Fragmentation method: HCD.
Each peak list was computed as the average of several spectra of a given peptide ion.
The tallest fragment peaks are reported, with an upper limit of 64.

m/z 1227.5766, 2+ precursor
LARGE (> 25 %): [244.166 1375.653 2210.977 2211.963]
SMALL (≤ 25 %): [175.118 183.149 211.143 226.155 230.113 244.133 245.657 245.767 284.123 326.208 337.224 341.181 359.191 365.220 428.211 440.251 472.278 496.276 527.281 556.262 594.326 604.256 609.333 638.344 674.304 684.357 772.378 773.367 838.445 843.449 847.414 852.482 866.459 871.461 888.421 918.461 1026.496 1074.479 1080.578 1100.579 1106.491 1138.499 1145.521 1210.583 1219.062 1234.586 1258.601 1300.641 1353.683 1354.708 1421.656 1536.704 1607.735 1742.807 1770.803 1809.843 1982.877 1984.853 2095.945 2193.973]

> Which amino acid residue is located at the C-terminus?
Lysine, symbol K.

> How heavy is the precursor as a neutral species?
Result 2453.139 Da; calc: (m/z − 1.00728) × 2.

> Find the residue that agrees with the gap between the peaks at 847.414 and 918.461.
The interval measures 71.047 and matches alanine (A), residue mass 71.037.

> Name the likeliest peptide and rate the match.
WTDSREIGEALYDAYPDLDPK (99%)

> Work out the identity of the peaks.
y(2)-18 (226.155), y(2) (244.166), y(3)-18 (341.181), y(3) (359.191), y(4) (472.278), y(6) (684.357), y(7) (847.414), b(7) (888.421), y(8) (918.461), y(18)^2 (1026.496), b(9) (1074.479), b(10) (1145.521), parent-17^2 (1219.062), b(11) (1258.601), b(12) (1421.656), b(13) (1536.704), b(14) (1607.735), a(15) (1742.807), b(15) (1770.803), b(17) (1982.877), b(18) (2095.945), b(19)-17 (2193.973), b(19) (2210.977), b(19)+i (2211.963)

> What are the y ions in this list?
y2, y3, y4, y6, y7, y8 and y18.

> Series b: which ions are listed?
b7, b9, b10, b11, b12, b13, b14, b15, b17, b18 and b19.